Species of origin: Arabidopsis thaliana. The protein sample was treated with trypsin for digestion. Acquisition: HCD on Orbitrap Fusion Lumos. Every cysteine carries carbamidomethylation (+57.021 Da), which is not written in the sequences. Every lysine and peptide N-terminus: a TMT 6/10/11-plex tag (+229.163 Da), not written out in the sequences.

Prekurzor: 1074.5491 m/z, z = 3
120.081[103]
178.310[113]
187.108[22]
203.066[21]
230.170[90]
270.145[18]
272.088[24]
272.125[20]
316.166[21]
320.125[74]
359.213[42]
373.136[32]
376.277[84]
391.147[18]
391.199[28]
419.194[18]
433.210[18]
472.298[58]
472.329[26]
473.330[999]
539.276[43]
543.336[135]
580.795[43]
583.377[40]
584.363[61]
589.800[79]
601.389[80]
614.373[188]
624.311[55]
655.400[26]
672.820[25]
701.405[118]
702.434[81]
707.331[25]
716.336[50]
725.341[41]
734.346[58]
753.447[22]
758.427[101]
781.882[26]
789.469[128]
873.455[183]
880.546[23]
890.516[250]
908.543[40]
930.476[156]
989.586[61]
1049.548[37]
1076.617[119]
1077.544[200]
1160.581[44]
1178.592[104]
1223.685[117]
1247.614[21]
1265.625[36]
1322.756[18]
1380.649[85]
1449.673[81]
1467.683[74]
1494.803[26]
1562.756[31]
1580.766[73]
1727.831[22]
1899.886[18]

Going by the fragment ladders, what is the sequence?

Charge 3+ and m/z 1074.5491 put the neutral mass of the precursor at 3220.625 Da.

The y series goes from the C-terminus, and its starting value is water plus a proton (19.018):
y1 376.277: +357.259 = K(+229.16)
y2 473.330: +97.053 = P
y3 601.389: +128.059 = Q
y4 702.434: +101.045 = T
y5 789.469: +87.035 = S
y6 890.516: +101.047 = T
y7 989.586: +99.070 = V
y8 1076.617: +87.031 = S
y9 1223.685: +147.068 = F
y10 1322.756: +99.071 = V
y12 1494.803: +172.047 = perhaps D + G (order unknown)
From: last y ion; to: whole peptide (MH+); difference: 1726.83 = a gap, not read here

b ions in order from the N-terminus, measured from a proton (1.007):
b1 359.213: +358.206 = E with the terminal +229.16
b2 472.298: +113.085 = L/I
b3 543.336: +71.038 = A
b4 614.373: +71.037 = A
b5 701.405: +87.032 = S
b6 758.427: +57.022 = G
b7 873.455: +115.028 = a mass that would fit D
b8 930.476: +57.021 = G
b9 1077.544: +147.068 = F
b10 1178.592: +101.048 = T
b11 1265.625: +87.033 = S
b12 1380.649: +115.024 = D
b13 1467.683: +87.034 = S
b14 1580.766: +113.083 = L/I
b15 1727.831: +147.065 = F
b17 1899.886: +172.055 = perhaps D + G (order unknown)

Together the steps give ELAASG[gap 115.028]GFTSDSLF[gap 172.055]VFSVTSTQPK, with each open stretch written as its mass. I and L are not distinguished.

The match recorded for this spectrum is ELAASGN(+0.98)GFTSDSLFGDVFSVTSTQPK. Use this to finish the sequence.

115.028 = N(+0.98) (calculated 115.027)
172.055 = GD (calculated 172.048)
Total: 3220.618 Da calculated, 3220.625 Da from the precursor.

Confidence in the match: almost certain
Matched peaks: y1+ (376.277), y2+ (473.330), y3+ (601.389), y4+ (702.434), y5+ (789.469), y6+ (890.516), y7+ (989.586), y8+ (1076.617), y9+ (1223.685), y10+ (1322.756), y12+ (1494.803), b1+ (359.213), b2+ (472.298), b3+ (543.336), b4+ (614.373), b5+ (701.405), b6+ (758.427), b7+ (873.455), b8+ (930.476), b9+ (1077.544), b10+ (1178.592), b11+ (1265.625), b12+ (1380.649), b13+ (1467.683), b14+ (1580.766), b15+ (1727.831), b17+ (1899.886), y3-H2O+ (583.377), y3-NH3+ (584.363), b10-H2O+ (1160.581), b11-H2O+ (1247.614), b13-H2O+ (1449.673), b14-H2O+ (1562.756), a9+ (1049.548), int. SV (187.108), int. SD (203.066), int. GDV (272.125), int. N(+0.98)GF (320.125), int. TSDS (391.147), int. FGDV (419.194), int. LFGD (433.210), immonium F (120.081), intact tag (230.170)